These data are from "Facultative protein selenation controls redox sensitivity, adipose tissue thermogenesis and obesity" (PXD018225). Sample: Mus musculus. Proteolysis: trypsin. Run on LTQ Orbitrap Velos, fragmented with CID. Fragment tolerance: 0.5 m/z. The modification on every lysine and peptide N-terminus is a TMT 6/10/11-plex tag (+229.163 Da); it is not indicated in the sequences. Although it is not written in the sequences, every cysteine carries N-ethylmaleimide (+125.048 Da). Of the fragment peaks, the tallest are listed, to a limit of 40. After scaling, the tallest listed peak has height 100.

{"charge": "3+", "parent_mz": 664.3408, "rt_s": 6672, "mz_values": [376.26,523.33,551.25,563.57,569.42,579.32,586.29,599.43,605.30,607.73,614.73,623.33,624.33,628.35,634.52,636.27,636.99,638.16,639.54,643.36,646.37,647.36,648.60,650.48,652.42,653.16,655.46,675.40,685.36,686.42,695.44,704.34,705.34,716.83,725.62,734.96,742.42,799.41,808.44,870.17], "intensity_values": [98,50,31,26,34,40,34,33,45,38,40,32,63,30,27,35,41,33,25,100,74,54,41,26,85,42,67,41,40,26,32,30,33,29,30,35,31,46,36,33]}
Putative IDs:
1. GLYAAFDCTATM(+15.99)K	confident, 99%
PTMs: oxidation on M12 | Calculated mass: 1989.9946 Da | Mass error: +3.0 ppm | Matched intensity: 24% | Backbone bonds with an ion: 7 of 12 | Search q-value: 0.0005
Labelled peaks: 376.26 y1, 624.33 y3, 523.33 y2, 808.44 b12++, 734.96 b11++, 705.34 b5, 695.44 y4, 634.52 b4, 563.57 b3